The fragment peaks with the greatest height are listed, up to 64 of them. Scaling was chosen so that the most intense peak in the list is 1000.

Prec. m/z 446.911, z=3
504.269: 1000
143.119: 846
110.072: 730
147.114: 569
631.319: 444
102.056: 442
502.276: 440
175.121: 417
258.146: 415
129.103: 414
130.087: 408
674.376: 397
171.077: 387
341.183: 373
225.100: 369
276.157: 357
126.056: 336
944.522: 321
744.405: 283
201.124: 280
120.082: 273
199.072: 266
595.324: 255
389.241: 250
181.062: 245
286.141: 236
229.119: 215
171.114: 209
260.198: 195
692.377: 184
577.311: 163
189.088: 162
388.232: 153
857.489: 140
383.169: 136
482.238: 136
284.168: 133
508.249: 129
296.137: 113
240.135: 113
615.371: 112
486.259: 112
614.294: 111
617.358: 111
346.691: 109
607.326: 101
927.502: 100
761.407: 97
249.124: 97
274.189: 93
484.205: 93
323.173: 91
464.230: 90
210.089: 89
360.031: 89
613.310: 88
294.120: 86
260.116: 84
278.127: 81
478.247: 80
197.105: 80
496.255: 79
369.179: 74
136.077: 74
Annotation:
- 175.121: y1
- 274.189: y2
- 388.232: y3
- 502.276: y4
- 631.319: y5
- 744.405: y6
- 857.489: y7
- 944.522: y8
- 171.114: b2
- 258.146: b3
- 482.238: b5
- 595.324: b6
- 613.310: y5-H2O
- 614.294: y5-NH3
- 927.502: y8-NH3
- 240.135: b3-H2O
- 464.230: b5-H2O
- 577.311: b6-H2O
- 143.119: a2
- 278.127: internal ASH-H2O
- 296.137: internal ASH
- 383.169: internal ASHS
- 102.056: imm E
- 110.072: imm H
Assignment: VASHSLLENNVR
Certainty: secure, 99%
Modified residues: none
Molecular formula: C56H95N19O19
Calculated mass: 1337.7052 Da
Share of listed intensity explained: 42%
From protein: Cell division control protein 10 (CDC10, P39827)
Position in protein: 83-94
Neutral mass: 1337.711 Da
Probably mixed in: ESGIDLEK, 2+, precursor 445.73. Ions: y1 147.114, y2 276.157, y3 389.241, y4 504.269, y5 617.358, y6 674.376, y7 761.407

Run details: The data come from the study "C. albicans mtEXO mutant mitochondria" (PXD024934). The specimen is from Candida albicans. Experimental condition: material: isolated mitochondria; extract: FASP trypsin digest. Enzyme: trypsin. Instrument: LTQ Orbitrap Elite (fragmentation by HCD).